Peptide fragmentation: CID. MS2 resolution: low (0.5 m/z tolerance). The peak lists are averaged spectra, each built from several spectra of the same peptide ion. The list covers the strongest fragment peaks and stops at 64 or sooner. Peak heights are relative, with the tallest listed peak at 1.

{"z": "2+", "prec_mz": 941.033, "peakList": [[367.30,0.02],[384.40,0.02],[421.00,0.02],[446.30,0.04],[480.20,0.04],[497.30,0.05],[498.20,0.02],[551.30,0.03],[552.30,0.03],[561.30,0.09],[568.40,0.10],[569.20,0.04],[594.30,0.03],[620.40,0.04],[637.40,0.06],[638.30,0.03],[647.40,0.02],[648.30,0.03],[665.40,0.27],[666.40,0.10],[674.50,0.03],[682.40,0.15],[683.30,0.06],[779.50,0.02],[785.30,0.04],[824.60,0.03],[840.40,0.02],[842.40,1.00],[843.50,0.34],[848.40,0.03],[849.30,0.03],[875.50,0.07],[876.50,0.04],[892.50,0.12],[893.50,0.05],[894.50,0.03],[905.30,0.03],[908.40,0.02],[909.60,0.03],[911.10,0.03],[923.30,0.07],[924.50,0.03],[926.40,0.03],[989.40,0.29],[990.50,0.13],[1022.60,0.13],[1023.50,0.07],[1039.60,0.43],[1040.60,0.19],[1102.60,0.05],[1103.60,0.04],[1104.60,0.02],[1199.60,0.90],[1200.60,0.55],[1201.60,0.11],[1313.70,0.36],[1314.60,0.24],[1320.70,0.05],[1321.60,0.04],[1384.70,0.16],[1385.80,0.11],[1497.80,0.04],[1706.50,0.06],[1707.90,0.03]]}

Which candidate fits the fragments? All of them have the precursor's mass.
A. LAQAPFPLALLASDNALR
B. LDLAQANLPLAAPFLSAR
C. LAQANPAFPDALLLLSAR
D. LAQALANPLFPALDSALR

Chosen: D (LAQALANPLFPALDSALR). How many b and y ions match? 7 for A, 2 for B, 8 for C and 22 for D.

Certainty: almost certain
Matched peaks:
- b4-NH3+, 367.30
- y4+, 446.30
- b5-NH3+, 480.20
- b5+, 497.30
- b6-NH3+, 551.30
- y5+, 561.30
- b6+, 568.40
- b7-NH3+, 665.40
- b7-NH3+ isotope, 666.40
- y6+, 674.50
- b7+, 682.40
- b7+ isotope, 683.30
- b8+, 779.50
- y8+, 842.40
- y8+ isotope, 843.50
- b9-NH3+, 875.50
- b9-NH3+ isotope, 876.50
- b9+, 892.50
- b9+ isotope, 893.50
- y9+, 989.40
- y9+ isotope, 990.50
- b10-NH3+, 1022.60
- b10-NH3+ isotope, 1023.50
- b10+, 1039.60
- b10+ isotope, 1040.60
- y10+, 1102.60
- y10+ isotope, 1103.60
- y11+, 1199.60
- y11+ isotope, 1200.60
- y12+, 1313.70
- y12+ isotope, 1314.60
- b13+, 1320.70
- b13+ isotope, 1321.60
- y13+, 1384.70
- y13+ isotope, 1385.80
- y14+, 1497.80